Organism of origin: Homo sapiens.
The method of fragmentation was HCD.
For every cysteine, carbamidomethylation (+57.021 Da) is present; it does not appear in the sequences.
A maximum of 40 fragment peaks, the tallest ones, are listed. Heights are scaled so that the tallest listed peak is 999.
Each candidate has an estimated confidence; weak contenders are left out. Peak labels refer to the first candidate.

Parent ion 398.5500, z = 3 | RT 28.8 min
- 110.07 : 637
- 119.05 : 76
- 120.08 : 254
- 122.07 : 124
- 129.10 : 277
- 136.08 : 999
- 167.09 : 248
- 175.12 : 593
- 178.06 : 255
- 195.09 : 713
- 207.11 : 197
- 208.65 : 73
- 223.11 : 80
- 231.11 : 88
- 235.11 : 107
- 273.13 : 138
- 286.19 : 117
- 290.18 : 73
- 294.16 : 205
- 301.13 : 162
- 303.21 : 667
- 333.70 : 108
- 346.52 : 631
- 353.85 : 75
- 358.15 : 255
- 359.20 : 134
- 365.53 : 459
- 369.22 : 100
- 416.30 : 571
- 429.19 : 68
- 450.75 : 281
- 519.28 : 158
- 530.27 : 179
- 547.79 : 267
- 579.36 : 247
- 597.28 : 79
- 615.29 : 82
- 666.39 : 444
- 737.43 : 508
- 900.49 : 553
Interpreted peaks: y1 = 175.12, y2 = 303.21, y3 = 416.30, y3²⁺ = 208.65, y4 = 579.36, y4²⁺ = 290.18, y5 = 666.39, y5²⁺ = 333.70, y6 = 737.43, y6²⁺ = 369.22, y7 = 900.49, y7²⁺ = 450.75, y8²⁺ = 519.28, y8³⁺ = 346.52, y9²⁺ = 547.79, y9³⁺ = 365.53, b3 = 294.16, b6 = 615.29, y2-NH3 = 286.19, b6-H2O = 597.28, a2 = 129.10, GH-CO internal = 167.09, GH internal = 195.09, YA-CO internal = 207.11, YA internal = 235.11, HY-CO internal = 273.13, HY internal = 301.13, GHY internal = 358.15, GHYA internal = 429.19, immonium H = 110.07, immonium Y = 136.08
Candidate: VGHYASYIKR
Conf.: 90%
Mods: none | Mass error: -6.0 ppm | Intensity explained: 89% | Backbone bonds with an ion: 9 of 9 | Source protein: DENN domain-containing protein 2D (DENND2D, Q9H6A0) | Protein positions: 387-396 | Measured neutral mass: 1192.628 Da | Residues the ladder does not order: none